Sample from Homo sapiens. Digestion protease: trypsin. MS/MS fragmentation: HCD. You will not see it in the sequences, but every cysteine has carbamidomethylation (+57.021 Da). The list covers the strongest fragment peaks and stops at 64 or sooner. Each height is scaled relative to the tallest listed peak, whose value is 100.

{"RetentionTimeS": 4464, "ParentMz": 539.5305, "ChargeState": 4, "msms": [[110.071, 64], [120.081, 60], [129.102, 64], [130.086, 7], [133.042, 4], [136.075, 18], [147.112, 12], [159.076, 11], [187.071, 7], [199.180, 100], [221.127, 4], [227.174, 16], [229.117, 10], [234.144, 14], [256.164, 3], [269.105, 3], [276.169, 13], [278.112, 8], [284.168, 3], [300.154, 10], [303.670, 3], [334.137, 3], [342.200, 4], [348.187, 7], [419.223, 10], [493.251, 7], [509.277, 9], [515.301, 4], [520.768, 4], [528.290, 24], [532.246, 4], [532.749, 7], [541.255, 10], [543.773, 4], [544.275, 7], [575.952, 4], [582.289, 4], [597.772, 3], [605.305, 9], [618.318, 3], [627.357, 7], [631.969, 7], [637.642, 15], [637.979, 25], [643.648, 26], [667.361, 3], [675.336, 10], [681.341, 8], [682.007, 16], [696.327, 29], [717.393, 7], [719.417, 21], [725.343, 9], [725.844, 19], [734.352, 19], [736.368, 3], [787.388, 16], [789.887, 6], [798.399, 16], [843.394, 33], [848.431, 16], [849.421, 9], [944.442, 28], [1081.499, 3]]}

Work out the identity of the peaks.
147.112,y1
234.144,y2
348.187,y3
419.223,y4
582.289,y5
696.327,y7
843.394,y8
944.442,y9
1081.499,y10
541.255,y10++
734.352,y14++
798.399,y15++
605.305,y17+++
643.648,y18+++
681.341,y19+++
227.174,b2
342.200,b3
129.102,y1-H2O
130.086,y1-NH3
532.246,y10-H2O++
597.772,y11-H2O++
725.343,y14-H2O++
725.844,y14-NH3++
789.887,y15-NH3++
199.180,a2
159.076,int DA-CO
187.071,int DA
229.117,int ID
256.164,int GVV
269.105,int MH
276.169,int FK
278.112,int GGY
300.154,int IDA
334.137,int DAF
110.071,imm. H
120.081,imm. F
136.075,imm. Y

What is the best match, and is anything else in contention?
LIDAFKGVVMHTFGGYANSK (0.99)

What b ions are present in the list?
b2 and b3.

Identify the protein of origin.
WD repeat-containing protein 82 (WDR82, Q6UXN9), residues 220 to 239.

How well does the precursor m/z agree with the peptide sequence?
The deviation from the calculated m/z of 539.5306 is -0.1 ppm.